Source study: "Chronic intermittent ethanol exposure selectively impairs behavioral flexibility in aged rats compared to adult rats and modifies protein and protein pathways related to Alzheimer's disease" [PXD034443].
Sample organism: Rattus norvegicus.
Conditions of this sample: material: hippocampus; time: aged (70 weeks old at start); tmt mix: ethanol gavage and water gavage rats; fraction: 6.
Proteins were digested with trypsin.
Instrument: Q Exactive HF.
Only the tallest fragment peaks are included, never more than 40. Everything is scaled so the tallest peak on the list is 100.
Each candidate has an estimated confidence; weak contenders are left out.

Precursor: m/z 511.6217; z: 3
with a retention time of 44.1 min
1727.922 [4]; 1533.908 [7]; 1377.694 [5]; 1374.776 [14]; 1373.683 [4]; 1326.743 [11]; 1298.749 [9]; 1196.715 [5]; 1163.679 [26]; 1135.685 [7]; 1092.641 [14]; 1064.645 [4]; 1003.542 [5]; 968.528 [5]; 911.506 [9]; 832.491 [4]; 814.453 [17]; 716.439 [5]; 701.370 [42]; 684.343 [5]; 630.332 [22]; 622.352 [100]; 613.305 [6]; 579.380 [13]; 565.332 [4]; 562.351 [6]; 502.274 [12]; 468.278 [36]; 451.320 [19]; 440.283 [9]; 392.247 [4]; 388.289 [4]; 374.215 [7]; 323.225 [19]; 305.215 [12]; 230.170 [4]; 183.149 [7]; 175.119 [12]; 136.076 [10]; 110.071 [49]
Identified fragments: 175.119 (y1 +R); 374.215 (y3 +AQ); 502.274 (y4 +Q); 630.332 (y5 +Q); 701.370 (y6 +A); 814.453 (y7 +L); 911.506 (y8 +P); 968.528 (y9 +G); 468.278 (b1 +[TMTpro]-Y); 565.332 (b2 +P); 622.352 (b3 +G); 832.491 (b5 +PL); 613.305 (y5-NH3); 684.343 (y6-NH3); 440.283 (a1); 136.076 (Y immonium); 305.215 (intact tag)
Proposed sequence: [TMTpro]-YPGPLAQQAQR
Estimated confidence: near certain
Theoretical neutral mass: 1531.8432 Da
Matched intensity: 56%
Backbone bonds with an ion: 9 of 10
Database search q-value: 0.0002
Measured neutral mass: 1531.843 Da
Stretches of unproven order: A9-Q10